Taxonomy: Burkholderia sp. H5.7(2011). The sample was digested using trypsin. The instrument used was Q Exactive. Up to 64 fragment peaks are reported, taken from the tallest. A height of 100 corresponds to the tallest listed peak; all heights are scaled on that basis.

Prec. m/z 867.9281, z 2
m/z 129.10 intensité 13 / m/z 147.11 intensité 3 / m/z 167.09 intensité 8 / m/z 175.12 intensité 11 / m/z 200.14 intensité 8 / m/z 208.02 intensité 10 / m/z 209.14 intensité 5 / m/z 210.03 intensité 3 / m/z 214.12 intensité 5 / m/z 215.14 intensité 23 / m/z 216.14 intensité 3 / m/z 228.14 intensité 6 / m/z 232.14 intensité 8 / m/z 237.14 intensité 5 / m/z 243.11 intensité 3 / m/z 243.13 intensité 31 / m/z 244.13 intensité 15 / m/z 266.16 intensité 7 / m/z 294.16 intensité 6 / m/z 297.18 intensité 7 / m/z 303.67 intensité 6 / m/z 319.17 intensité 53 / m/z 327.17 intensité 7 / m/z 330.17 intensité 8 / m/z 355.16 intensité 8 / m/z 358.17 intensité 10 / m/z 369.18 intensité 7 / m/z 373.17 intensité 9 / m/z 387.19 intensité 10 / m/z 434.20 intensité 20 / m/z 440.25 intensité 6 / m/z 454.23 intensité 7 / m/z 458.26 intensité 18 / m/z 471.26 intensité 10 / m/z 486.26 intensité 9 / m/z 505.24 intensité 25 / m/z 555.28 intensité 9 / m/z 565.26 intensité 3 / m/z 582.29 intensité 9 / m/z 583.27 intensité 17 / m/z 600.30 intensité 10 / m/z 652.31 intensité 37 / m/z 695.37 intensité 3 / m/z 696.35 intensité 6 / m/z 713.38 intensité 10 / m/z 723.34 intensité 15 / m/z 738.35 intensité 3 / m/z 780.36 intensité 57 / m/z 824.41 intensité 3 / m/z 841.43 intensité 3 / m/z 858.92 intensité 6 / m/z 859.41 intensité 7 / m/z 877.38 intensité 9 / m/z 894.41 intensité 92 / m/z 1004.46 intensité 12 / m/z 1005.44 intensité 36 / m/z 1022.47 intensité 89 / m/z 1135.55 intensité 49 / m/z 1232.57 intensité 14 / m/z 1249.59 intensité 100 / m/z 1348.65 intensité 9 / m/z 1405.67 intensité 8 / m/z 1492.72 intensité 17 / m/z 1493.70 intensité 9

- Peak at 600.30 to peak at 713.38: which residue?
  The match is leucine or isoleucine (L/I): gap 113.08, residue mass 113.08.

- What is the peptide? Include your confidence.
  LESGVNLQNGAFADSGR
How sure: very strong

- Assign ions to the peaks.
  y1 (175.12) | int. NL-CO (200.14) | int. VN (214.12) | a2 (215.14) | int. NL (228.14) | y2 (232.14) | int. QN (243.11) | b2 (243.13) | int. SGV (244.13) | y3 (319.17) | b3 (330.17) | int. SGVN (358.17) | b4-H2O (369.18) | int. ESGV (373.17) | b4 (387.19) | y4 (434.20) | a5 (458.26) | b5 (486.26) | y5 (505.24) | b6-H2O (582.29) | b6-NH3 (583.27) | b6 (600.30) | y6 (652.31) | b7-H2O (695.37) | b7 (713.38) | y7 (723.34) | y15-NH3++ (738.35) | y8 (780.36) | b8-NH3 (824.41) | p-H2O++ (858.92) | p-NH3++ (859.41) | y9-NH3 (877.38) | y9 (894.41) | y10-H2O (1004.46) | y10-NH3 (1005.44) | y10 (1022.47) | y11 (1135.55) | y12-NH3 (1232.57) | y12 (1249.59) | y15 (1492.72)

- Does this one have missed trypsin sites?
  The peptide contains none.

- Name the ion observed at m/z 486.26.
  You are looking at b5 at m/z 486.26, which corresponds to the first 5 residues (LESGV), charge 1+.

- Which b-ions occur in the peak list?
  b2, b3, b4, b5, b6 and b7.